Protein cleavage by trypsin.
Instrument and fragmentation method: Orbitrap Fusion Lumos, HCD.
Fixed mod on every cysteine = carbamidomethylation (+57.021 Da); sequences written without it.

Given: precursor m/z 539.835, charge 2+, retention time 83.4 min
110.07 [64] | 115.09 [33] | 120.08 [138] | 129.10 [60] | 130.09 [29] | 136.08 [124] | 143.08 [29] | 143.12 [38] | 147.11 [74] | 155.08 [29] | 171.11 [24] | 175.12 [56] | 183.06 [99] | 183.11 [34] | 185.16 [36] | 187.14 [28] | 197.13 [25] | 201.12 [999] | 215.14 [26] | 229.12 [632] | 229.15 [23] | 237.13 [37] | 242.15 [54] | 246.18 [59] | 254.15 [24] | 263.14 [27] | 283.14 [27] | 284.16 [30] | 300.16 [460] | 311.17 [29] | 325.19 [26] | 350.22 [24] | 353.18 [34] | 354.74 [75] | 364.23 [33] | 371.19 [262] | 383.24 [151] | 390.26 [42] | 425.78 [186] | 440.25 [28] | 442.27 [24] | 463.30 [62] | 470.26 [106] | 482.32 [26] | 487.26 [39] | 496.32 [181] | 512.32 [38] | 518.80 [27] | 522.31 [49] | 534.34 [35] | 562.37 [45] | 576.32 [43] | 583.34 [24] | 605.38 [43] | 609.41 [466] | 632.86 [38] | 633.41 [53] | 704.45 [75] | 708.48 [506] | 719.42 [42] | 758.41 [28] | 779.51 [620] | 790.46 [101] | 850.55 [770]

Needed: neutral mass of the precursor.
1077.655 Da; that is (m/z − 1.00728) times 2.

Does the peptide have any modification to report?
No modifications to list.

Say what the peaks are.
147.11: y1 +K, 246.18: y2 +V, 383.24: y3 +H, 496.32: y4 +L, 609.41: y5 +I, 708.48: y6 +V, 354.74: y6++, 779.51: y7 +A, 390.26: y7++, 850.55: y8 +A, 425.78: y8++, 482.32: y9++ +L, 229.12: b2 +DL, 300.16: b3 +A, 371.19: b4 +A, 470.26: b5 +V, 583.34: b6 +I, 129.10: y1-H2O, 130.09: y1-NH3, 229.15: y2-NH3, 353.18: b4-H2O, 201.12: a2, 442.27: a5, 115.09: AA-CO internal, 143.08: AA internal, 143.12: AV-CO internal, 171.11: AV internal, 237.13: HV internal, 242.15: AAV internal, 350.22: LHV internal, 364.23: ILH internal, 463.30: VILH internal, 110.07: Imm-H

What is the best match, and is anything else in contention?
DLAAVILHVK, secure, 99%

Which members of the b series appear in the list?
b2, b3, b4, b5 and b6.

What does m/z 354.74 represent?
Assignment for m/z 354.74: y6++, i.e. the last 6 residues (VILHVK), charge 2+.

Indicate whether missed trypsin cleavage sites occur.
None.

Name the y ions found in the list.
y1, y2, y3, y4, y5, y6, y7, y8 and y9.